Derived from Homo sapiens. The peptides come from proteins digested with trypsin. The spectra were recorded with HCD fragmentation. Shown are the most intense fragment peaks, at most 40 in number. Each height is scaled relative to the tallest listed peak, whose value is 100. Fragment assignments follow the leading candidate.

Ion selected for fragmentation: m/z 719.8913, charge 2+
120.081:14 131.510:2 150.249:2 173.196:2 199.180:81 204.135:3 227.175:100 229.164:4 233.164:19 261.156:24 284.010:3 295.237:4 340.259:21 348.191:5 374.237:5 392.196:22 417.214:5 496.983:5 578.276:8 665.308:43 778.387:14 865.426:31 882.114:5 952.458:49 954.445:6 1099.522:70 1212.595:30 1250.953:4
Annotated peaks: {"b2": 227.175, "a2": 199.180, "y10": 1099.522, "y9": 952.458, "y6": 665.308, "y8": 865.426, "y3": 261.156, "y4": 392.196, "b3": 340.259, "y7": 778.387, "Imm-F": 120.081, "y5": 578.276, "internal IFS": 348.191, "y2": 204.135}
Best hit: LLIFSSISWMGGK (firm, 99%)
Modified residues: none
Calculated monoisotopic mass: 1437.7690 Da
Matched intensity: 83%
Protein: Cell cycle control protein 50B (TMEM30B, Q3MIR4)
Order not fixed by the main ion series: G12-K13